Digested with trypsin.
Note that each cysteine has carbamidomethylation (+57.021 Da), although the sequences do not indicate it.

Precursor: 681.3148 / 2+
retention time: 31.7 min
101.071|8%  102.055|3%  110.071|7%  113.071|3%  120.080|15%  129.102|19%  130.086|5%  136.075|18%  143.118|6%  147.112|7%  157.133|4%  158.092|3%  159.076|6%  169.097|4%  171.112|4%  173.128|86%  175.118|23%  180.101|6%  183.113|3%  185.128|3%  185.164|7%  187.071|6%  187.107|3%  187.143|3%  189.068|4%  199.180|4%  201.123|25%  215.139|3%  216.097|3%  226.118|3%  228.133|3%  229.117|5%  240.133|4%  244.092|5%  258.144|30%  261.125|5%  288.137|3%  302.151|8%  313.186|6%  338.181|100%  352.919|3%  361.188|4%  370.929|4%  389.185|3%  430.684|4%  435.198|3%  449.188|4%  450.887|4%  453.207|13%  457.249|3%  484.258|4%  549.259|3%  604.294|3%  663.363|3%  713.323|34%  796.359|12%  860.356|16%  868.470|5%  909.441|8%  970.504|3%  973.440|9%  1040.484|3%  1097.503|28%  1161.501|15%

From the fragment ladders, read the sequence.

Charge 2+ and m/z 681.3148 put the neutral mass of the precursor at 1360.615 Da.

y-ion series, C-terminus onward, starting at 19.018 (water plus a proton):
y1 175.118: +156.100 = R
y2 338.181: +163.063 = Y
y3 453.207: +115.026 = a gap consistent with D
y5 713.323: +260.116 = a gap (could be L/I + M(+15.99), or P + Y, in either order)
y6 860.356: +147.033 = M(+15.99)
y7 973.440: +113.084 = L/I
y9 1161.501: +188.061 = a gap (could be G + M, or S + T, in either order)
How far from the last y ion to MH+? 200.12 = a gap (could be L/I + S, or T + V, in either order)

b series, read from the N-terminus, beginning at a proton (1.007):
b2 201.123: +200.116 = a gap (could be L/I + S, or T + V, in either order)
b3 258.144: +57.021 = G
b4 389.185: +131.041 = M

What the steps support is <200.116>GMLM[Oxidation]<260.116><115.026>YR; they leave the rest open. L stands for leucine or isoleucine, which have the same mass.

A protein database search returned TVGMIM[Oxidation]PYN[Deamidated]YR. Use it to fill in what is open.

TV weighs 200.116, for the gap of 200.116.
PY weighs 260.116, for the gap of 260.116.
N[Deamidated] weighs 115.027, for the gap of 115.026.
The whole peptide comes to 1360.616 Da, against 1360.615 measured.

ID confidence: 0.99
Annotation:
ion	m/z
imm(Y)	136.075
y1-NH3	158.092
a2	173.128
y1	175.118
b2-H2O	183.113
GM internal	189.068
b2	201.123
b3-H2O	240.133
b3	258.144
IM[Oxidation] internal	261.125
VGM internal	288.137
GMI internal	302.151
y2	338.181
a4	361.188
b4	389.185
y6^2	430.684
y3-H2O	435.198
GMIM[Oxidation] internal	449.188
y3	453.207
b5-H2O	484.258
y5	713.323
y6-CH4SO	796.359
y6	860.356
y7-CH4SO	909.441
y7	973.440
y8-CH4SO	1040.484
y9-CH4SO	1097.503
y9	1161.501